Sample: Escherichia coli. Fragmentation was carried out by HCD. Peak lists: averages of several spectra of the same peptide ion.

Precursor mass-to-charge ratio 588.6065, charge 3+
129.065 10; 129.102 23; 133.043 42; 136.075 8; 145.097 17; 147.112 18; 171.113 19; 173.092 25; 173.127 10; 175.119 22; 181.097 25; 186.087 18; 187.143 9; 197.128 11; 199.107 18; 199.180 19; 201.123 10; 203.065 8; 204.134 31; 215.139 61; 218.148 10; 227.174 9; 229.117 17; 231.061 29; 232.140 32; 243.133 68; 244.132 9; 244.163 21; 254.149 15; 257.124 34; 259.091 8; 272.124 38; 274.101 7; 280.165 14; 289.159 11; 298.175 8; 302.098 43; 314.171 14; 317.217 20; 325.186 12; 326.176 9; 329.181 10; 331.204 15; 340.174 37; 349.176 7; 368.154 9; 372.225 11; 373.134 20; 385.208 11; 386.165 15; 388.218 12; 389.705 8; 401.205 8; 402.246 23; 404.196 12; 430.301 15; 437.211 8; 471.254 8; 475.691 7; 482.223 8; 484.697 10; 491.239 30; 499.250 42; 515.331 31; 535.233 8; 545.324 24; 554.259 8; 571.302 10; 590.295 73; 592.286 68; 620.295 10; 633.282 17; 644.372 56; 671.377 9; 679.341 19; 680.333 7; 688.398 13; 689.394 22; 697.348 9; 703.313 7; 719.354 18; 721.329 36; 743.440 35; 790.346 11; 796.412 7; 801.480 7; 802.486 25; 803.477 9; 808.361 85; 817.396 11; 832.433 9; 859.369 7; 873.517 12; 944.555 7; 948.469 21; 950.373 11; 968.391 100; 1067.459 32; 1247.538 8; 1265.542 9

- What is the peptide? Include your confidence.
  IEAGQPTVC[Carbamidomethyl]SETC[Carbamidomethyl]VGR, probability 0.99

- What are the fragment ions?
  968.391 y8 | 808.361 y7 | 243.133 b2 | 592.286 y5 | 215.139 a2 | 133.043 immonium C(cam) | 499.250 b5 | 721.329 y6 | 257.124 AGQ internal | 232.140 y2 | 1067.459 y9 | 491.239 y4 | 175.119 y1 | 679.341 b7-H2O | 633.282 y11^2 | 331.204 y3 | 386.165 EAGQ internal | 280.165 PTV-H2O internal | 314.171 b3 | 950.373 y8-H2O | 790.346 y7-H2O | 484.697 y8^2 | 244.132 b2 M+1 | 697.348 b7 | 482.223 b5-NH3 | 298.175 PTV internal | 471.254 a5 | 1247.538 y11-H2O | 475.691 y8-H2O^2 | 703.313 y6-H2O | 680.333 b7-H2O M+1 | 796.412 b8

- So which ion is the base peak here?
  m/z 968.391: y8, the last 8 residues (CSETCVGR), charge 1+.

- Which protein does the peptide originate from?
  Respiratory nitrate reductase 1 beta chain (narH, P11349), residues 251 to 266.

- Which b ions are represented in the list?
  b2, b3, b5, b7 and b8.